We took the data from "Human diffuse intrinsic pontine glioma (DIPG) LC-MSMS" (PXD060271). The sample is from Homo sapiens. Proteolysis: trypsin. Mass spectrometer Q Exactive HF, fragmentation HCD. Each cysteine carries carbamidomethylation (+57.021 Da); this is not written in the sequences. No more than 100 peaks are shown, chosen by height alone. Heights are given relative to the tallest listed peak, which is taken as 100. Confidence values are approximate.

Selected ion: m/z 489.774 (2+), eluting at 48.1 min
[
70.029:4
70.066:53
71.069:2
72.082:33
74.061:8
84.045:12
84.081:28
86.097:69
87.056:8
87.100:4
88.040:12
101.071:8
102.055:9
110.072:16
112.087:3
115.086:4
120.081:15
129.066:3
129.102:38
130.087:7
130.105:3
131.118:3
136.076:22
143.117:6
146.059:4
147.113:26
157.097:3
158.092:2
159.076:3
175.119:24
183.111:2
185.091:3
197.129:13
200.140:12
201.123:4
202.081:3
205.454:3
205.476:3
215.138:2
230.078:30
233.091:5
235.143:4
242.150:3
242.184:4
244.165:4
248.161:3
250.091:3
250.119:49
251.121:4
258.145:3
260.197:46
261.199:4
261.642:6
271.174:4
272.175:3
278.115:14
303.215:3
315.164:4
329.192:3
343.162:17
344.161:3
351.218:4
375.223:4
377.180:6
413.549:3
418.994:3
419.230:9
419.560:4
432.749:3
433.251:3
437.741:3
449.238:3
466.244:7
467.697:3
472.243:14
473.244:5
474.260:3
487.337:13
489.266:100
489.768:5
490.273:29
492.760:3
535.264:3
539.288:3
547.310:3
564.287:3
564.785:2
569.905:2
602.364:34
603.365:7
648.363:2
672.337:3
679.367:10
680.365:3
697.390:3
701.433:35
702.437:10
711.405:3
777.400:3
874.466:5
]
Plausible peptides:
  NYVDALKR | high, 99%
Chemical formula: C43H71N13O13
Intensity explained: 37%
Cleavages seen: 6 of 7
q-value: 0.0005
Taxon: Homo sapiens
Order not fixed by the main ion series: A5-L6
Peaks accounted for:
- 175.12: y1
- 303.22: y2
- 487.34: y4
- 602.36: y5
- 701.43: y6
- 351.22: y6^2
- 432.75: y7^2
- 278.12: b2
- 377.18: b3
- 158.09: y1-NH3
- 87.06: a1
- 250.12: a2
- 72.08: imm. V
- 84.08: imm. K-NH3
- 86.10: imm. L/I
- 88.04: imm. D
- 112.09: imm. R-NH3
- 136.08: imm. Y
- 87.10: imm. L/I isotope
- 251.12: a2 isotope
- 433.25: y7^2 isotope
- 603.37: y5 isotope
- 702.44: y6 isotope